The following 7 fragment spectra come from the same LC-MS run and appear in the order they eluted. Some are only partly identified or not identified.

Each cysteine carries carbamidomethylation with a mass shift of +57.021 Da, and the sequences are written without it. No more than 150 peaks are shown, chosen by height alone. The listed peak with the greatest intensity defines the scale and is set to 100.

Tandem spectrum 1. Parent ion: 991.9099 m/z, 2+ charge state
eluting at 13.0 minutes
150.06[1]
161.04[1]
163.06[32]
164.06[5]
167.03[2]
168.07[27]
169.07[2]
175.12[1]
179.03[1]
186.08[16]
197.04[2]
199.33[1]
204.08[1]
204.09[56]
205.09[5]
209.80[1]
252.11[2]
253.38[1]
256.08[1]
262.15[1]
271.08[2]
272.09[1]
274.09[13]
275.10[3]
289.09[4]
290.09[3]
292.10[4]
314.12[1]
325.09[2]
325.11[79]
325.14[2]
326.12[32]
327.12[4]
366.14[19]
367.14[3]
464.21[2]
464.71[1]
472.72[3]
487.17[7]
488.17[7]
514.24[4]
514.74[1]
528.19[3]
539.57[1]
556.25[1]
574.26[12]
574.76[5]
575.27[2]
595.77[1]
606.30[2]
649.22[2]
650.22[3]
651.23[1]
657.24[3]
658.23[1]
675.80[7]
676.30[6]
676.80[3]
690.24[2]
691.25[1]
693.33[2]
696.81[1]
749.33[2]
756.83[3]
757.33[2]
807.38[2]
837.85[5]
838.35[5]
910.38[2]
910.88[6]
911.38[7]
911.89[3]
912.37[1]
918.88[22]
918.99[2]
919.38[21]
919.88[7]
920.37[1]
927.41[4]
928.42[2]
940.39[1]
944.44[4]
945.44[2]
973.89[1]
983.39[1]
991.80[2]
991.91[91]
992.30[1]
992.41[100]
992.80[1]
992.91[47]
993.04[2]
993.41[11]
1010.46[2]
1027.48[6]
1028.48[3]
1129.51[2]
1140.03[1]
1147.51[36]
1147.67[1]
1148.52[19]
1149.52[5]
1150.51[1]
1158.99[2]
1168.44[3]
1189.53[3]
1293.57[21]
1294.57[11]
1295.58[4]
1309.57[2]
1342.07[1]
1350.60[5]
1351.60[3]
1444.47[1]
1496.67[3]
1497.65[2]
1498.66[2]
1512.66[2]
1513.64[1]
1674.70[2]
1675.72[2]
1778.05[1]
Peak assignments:
* 168.07 = HexNAc-2H2O oxonium
* 169.07 = HexNAc-2H2O oxonium isotope
* 175.12 = y1
* 186.08 = HexNAc-H2O oxonium
* 204.09 = HexNAc oxonium
* 205.09 = HexNAc oxonium isotope
* 252.11 = b2
* 366.14 = HexHexNAc oxonium
* 367.14 = HexHexNAc oxonium isotope
* 472.72 = Y0++
* 528.19 = Hex2HexNAc oxonium
* 574.26 = Y1++
* 574.76 = Y1++ isotope
* 575.27 = Y1++ 2nd isotope
* 606.30 = y5
* 657.24 = b6
* 675.80 = Y2++
* 676.30 = Y2++ isotope
* 676.80 = Y2++ 2nd isotope
* 693.33 = y6
* 756.83 = Y3++
* 757.33 = Y3++ isotope
* 807.38 = y7
* 837.85 = Y4++
* 838.35 = Y4++ isotope
* 918.88 = Y5++
* 919.38 = Y5++ isotope
* 919.88 = Y5++ 2nd isotope
* 944.44 = Y0
* 945.44 = Y0 isotope
* 991.91 = parent++
* 992.41 = parent++ isotope
* 992.91 = parent++ 2nd isotope
* 993.41 = parent++ 3rd isotope
* 1147.51 = Y1
* 1148.52 = Y1 isotope
* 1149.52 = Y1 2nd isotope
* 1293.57 = Y1+Fuc
* 1294.57 = Y1+Fuc isotope
* 1295.58 = Y1+Fuc 2nd isotope
* 1350.60 = Y2
* 1351.60 = Y2 isotope
* 1512.66 = Y3
* 1674.70 = Y4
Assignment: HNSTGCLR with an N-glycan of about 1038 Da, composition not settled [90%]

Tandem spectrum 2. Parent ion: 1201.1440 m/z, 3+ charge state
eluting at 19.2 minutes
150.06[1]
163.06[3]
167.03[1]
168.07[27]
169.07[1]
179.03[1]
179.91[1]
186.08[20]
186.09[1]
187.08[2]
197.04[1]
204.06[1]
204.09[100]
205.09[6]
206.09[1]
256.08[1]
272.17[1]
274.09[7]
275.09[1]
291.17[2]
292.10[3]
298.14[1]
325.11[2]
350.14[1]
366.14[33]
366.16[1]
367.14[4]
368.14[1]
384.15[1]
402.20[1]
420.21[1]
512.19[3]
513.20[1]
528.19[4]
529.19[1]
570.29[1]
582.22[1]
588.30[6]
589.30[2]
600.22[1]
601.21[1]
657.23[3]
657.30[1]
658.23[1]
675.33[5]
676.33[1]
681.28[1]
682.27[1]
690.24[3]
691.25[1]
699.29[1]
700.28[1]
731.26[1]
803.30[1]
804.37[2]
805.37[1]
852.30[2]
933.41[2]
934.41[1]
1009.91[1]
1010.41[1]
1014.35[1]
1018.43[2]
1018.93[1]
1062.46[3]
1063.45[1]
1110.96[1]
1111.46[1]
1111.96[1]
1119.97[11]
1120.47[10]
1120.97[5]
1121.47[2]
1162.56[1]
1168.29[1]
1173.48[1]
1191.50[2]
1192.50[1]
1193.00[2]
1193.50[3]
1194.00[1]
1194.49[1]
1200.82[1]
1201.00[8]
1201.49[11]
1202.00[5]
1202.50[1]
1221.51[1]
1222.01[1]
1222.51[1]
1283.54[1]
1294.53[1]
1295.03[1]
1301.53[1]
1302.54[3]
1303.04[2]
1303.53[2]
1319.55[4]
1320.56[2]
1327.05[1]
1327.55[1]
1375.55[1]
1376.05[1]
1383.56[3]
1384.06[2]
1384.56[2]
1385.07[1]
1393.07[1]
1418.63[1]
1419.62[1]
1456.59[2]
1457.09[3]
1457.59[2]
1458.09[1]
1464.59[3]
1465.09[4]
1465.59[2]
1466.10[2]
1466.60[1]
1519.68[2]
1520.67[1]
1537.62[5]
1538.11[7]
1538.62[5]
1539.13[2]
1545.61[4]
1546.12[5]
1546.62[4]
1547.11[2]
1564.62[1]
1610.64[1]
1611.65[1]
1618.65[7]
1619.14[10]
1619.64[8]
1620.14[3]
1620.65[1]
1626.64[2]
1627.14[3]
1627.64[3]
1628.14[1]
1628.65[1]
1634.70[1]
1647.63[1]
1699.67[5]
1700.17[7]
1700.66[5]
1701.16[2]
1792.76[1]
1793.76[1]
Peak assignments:
* 168.07 = HexNAc-2H2O oxonium
* 169.07 = HexNAc-2H2O oxonium isotope
* 186.08 = HexNAc-H2O oxonium
* 187.08 = HexNAc-H2O oxonium isotope
* 204.09 = HexNAc oxonium
* 205.09 = HexNAc oxonium isotope
* 206.09 = HexNAc oxonium 2nd isotope
* 291.17 = y3
* 298.14 = internal PAE
* 366.14 = HexHexNAc oxonium
* 367.14 = HexHexNAc oxonium isotope
* 368.14 = HexHexNAc oxonium 2nd isotope
* 402.20 = y4-H2O
* 420.21 = y4
* 512.19 = HexHexNAcFuc oxonium
* 513.20 = HexHexNAcFuc oxonium isotope
* 528.19 = Hex2HexNAc oxonium
* 529.19 = Hex2HexNAc oxonium isotope
* 588.30 = y6
* 589.30 = y6 isotope
* 675.33 = y7
* 676.33 = y7 isotope
* 804.37 = y8
* 805.37 = y8 isotope
* 933.41 = y9
* 934.41 = y9 isotope
* 1018.43 = Y0++
* 1018.93 = Y0++ isotope
* 1062.46 = y10
* 1063.45 = y10 isotope
* 1119.97 = Y1++
* 1120.47 = Y1++ isotope
* 1120.97 = Y1++ 2nd isotope
* 1121.47 = Y1++ 3rd isotope
* 1191.50 = y11
* 1192.50 = y11 isotope
* 1193.00 = Y1+Fuc++
* 1193.50 = Y1+Fuc++ isotope
* 1194.00 = Y1+Fuc++ 2nd isotope
* 1194.49 = Y1+Fuc++ 3rd isotope
* 1221.51 = Y2++
* 1222.01 = Y2++ isotope
* 1222.51 = Y2++ 2nd isotope
* 1302.54 = y12-NH3
* 1303.53 = y12-NH3 isotope
* 1319.55 = y12
* 1320.56 = y12 isotope
* 1383.56 = Y4++
* 1384.06 = Y4++ isotope
* 1384.56 = Y4++ 2nd isotope
* 1385.07 = Y4++ 3rd isotope
* 1418.63 = y13
* 1464.59 = Y5++
* 1465.09 = Y5++ isotope
* 1465.59 = Y5++ 2nd isotope
* 1466.10 = Y5++ 3rd isotope
* 1519.68 = y14
* 1545.61 = b14
* 1546.62 = b14 isotope
Assignment: ENGTDTVQEEEESPAEGSK, glycosylated (about 1566 Da of glycan, composition uncertain) [90%]

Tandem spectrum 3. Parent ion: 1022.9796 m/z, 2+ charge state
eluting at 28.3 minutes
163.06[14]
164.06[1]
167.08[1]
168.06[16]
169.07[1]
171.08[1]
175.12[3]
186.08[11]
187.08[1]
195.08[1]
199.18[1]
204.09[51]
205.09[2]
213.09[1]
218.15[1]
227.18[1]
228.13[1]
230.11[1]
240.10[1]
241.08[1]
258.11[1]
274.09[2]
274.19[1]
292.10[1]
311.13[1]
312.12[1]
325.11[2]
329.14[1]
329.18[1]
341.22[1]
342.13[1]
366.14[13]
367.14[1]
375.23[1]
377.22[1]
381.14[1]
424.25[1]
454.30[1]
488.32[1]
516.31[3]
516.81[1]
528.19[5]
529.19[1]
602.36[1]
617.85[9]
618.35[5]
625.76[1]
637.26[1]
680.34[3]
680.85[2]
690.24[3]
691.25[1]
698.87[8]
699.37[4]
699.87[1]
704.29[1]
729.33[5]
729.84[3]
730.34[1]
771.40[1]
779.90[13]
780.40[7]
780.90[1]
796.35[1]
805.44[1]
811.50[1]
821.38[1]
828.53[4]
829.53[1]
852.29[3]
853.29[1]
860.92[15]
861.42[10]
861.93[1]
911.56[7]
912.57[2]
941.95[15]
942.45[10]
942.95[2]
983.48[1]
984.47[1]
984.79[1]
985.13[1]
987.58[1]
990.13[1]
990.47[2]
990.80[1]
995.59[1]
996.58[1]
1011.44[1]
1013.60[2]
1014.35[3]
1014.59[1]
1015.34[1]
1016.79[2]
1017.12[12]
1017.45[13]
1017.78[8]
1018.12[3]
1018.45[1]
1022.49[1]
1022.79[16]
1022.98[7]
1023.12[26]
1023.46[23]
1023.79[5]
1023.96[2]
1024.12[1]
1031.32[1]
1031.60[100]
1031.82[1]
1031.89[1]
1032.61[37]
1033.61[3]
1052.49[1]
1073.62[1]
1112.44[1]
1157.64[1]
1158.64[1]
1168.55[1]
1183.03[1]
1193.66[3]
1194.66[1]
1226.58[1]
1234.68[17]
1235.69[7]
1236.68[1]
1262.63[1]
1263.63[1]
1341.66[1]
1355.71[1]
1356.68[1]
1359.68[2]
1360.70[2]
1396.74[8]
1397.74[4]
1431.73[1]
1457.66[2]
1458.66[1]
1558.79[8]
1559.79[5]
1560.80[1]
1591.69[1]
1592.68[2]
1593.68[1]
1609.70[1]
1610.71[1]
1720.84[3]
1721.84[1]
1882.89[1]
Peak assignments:
* 168.06 = HexNAc-2H2O oxonium
* 169.07 = HexNAc-2H2O oxonium isotope
* 175.12 = y1
* 186.08 = HexNAc-H2O oxonium
* 187.08 = HexNAc-H2O oxonium isotope
* 199.18 = a2
* 204.09 = HexNAc oxonium
* 205.09 = HexNAc oxonium isotope
* 228.13 = internal LN
* 329.18 = internal NLT
* 341.22 = b3
* 366.14 = HexHexNAc oxonium
* 367.14 = HexHexNAc oxonium isotope
* 375.23 = y3
* 516.31 = Y1++
* 516.81 = Y1++ isotope
* 528.19 = Hex2HexNAc oxonium
* 529.19 = Hex2HexNAc oxonium isotope
* 617.85 = Y2++
* 618.35 = Y2++ isotope
* 698.87 = Y3++
* 699.37 = Y3++ isotope
* 699.87 = Y3++ 2nd isotope
* 779.90 = Y4++
* 780.40 = Y4++ isotope
* 780.90 = Y4++ 2nd isotope
* 828.53 = Y0
* 829.53 = Y0 isotope
* 860.92 = Y5++
* 861.42 = Y5++ isotope
* 861.93 = Y5++ 2nd isotope
* 1022.98 = parent++
* 1031.60 = Y1
* 1032.61 = Y1 isotope
* 1033.61 = Y1 2nd isotope
* 1234.68 = Y2
* 1235.69 = Y2 isotope
* 1236.68 = Y2 2nd isotope
* 1396.74 = Y3
* 1397.74 = Y3 isotope
* 1558.79 = Y4
* 1559.79 = Y4 isotope
* 1560.80 = Y4 2nd isotope
* 1720.84 = Y5
* 1721.84 = Y5 isotope
Assignment: LLN[+1216.4229]LTVR [90%]

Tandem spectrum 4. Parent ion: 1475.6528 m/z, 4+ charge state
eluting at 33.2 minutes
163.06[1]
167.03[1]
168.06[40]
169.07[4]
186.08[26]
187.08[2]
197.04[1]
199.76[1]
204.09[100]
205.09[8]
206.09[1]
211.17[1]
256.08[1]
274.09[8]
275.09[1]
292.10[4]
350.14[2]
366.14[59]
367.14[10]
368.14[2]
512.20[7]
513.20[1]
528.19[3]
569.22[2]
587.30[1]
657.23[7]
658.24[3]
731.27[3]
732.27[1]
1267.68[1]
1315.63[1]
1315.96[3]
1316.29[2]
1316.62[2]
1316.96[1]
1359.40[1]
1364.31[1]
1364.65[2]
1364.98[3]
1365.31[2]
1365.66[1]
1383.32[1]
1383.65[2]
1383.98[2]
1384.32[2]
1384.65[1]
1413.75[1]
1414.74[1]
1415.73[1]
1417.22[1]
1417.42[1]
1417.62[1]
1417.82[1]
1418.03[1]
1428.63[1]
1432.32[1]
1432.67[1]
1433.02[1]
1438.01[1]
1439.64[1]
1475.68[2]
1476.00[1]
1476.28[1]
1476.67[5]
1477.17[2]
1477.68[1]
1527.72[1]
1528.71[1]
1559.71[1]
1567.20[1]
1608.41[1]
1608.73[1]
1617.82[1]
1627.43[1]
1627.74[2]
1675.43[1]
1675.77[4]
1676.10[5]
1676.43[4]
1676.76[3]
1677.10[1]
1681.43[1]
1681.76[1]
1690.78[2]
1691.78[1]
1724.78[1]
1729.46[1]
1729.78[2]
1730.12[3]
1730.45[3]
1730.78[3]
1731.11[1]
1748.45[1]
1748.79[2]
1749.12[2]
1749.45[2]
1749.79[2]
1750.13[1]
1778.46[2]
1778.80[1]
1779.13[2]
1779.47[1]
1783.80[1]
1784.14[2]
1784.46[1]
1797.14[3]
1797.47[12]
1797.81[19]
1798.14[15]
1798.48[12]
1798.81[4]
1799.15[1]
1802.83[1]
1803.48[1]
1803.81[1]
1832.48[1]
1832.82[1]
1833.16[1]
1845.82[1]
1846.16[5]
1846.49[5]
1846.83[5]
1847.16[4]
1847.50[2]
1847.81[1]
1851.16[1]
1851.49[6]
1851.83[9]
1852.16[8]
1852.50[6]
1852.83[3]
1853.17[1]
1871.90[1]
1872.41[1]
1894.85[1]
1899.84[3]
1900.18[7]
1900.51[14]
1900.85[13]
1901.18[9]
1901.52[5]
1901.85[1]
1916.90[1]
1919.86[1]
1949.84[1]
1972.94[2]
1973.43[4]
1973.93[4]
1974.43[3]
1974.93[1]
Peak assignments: -
Assignment: unidentified

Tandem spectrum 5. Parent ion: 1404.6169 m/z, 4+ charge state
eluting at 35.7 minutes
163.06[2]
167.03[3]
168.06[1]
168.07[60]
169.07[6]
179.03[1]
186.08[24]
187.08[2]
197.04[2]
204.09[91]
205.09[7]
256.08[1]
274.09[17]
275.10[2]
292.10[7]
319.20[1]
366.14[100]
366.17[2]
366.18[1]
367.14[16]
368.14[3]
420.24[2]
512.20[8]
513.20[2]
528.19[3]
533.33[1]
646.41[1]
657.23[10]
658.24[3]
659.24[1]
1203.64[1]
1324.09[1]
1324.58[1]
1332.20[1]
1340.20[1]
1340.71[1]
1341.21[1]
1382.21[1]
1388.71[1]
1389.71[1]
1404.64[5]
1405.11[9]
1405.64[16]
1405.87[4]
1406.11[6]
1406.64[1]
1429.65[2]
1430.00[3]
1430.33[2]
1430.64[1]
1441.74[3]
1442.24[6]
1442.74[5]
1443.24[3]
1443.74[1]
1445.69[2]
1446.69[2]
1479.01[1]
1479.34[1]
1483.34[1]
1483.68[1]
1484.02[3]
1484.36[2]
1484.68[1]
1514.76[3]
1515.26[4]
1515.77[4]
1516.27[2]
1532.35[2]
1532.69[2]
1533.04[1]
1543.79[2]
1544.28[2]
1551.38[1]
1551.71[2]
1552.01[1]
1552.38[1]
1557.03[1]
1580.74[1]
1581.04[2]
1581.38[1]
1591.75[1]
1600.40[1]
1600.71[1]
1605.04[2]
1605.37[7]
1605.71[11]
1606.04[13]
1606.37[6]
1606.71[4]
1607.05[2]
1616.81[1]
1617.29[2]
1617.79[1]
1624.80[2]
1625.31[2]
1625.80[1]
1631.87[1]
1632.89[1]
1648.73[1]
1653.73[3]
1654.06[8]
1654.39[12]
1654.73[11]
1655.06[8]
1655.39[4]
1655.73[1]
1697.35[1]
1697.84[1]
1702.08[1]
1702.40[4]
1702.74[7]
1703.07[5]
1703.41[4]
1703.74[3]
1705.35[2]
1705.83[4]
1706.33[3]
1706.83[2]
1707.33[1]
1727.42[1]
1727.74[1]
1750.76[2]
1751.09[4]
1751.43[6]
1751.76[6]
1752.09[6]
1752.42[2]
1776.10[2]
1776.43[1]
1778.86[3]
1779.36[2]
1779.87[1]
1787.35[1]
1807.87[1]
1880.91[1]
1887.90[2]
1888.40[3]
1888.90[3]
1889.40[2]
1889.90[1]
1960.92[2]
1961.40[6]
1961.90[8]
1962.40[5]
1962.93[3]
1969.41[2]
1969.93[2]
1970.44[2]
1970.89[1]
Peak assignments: -
Assignment: no peptide assigned

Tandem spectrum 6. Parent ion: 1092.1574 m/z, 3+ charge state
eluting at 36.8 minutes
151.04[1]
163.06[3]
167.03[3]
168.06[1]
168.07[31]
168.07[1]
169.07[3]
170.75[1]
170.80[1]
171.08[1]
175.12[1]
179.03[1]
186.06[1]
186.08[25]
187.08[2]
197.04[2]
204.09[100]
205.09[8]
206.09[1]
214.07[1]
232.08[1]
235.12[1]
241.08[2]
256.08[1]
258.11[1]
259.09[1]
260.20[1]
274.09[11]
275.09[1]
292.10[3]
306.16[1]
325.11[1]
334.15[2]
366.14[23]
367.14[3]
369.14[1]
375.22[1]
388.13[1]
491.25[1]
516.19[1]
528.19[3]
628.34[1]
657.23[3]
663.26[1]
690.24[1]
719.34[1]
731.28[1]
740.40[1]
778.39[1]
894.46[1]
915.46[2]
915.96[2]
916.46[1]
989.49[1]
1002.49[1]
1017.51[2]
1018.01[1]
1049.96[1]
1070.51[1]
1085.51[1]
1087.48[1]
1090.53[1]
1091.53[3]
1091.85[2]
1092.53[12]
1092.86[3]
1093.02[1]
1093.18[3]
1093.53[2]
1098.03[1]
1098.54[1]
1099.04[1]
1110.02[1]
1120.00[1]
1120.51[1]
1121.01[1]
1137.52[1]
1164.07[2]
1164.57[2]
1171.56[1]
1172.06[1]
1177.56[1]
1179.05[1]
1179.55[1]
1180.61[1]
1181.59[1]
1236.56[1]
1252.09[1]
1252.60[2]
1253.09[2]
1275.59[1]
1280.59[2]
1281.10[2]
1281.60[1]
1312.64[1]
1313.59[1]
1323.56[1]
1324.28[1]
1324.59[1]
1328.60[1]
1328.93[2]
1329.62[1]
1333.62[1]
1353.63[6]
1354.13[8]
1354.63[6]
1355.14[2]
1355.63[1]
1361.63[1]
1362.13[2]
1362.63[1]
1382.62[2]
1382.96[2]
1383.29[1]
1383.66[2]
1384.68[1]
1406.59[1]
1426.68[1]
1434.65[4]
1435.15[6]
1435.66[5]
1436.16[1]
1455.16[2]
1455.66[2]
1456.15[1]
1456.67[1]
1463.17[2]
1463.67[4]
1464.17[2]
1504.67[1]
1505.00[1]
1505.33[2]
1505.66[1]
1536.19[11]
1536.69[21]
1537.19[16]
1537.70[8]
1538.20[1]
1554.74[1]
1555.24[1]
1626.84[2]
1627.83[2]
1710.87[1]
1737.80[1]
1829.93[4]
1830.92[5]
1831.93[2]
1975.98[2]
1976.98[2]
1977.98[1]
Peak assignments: -
Assignment: no confident match

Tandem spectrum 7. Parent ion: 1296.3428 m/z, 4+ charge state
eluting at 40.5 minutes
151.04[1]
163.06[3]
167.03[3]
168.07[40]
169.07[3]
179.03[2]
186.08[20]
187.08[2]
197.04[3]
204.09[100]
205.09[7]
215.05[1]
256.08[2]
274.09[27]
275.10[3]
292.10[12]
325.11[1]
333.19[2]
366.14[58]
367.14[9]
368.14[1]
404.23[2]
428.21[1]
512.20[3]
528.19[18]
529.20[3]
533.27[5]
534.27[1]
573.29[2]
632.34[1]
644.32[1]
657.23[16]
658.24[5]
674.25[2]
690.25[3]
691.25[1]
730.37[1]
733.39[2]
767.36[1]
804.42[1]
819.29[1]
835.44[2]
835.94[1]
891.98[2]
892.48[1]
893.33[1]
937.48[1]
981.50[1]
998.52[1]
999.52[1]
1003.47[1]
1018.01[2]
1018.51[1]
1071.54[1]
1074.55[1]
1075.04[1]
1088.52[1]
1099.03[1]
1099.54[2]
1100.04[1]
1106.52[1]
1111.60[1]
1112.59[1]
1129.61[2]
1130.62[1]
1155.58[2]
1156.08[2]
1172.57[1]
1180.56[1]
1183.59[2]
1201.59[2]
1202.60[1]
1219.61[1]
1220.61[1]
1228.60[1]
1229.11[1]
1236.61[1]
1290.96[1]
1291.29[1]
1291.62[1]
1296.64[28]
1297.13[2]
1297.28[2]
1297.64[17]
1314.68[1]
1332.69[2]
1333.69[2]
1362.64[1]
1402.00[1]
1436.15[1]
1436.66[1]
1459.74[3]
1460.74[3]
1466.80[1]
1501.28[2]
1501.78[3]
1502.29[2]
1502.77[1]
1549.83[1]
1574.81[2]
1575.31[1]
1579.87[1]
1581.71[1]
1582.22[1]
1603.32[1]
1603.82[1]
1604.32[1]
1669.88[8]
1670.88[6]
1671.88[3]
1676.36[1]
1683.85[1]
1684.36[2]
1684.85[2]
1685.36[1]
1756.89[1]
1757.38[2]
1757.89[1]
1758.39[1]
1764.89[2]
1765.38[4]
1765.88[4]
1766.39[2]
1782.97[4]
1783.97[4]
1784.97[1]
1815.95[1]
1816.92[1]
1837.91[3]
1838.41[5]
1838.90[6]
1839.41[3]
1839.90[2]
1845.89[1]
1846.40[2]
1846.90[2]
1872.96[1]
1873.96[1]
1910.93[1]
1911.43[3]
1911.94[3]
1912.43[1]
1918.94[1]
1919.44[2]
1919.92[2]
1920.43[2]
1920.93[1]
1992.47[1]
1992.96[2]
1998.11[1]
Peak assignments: -
Assignment: unknown

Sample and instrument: Enzymatic digestion was performed using trypsin. Fragmentation was done with HCD.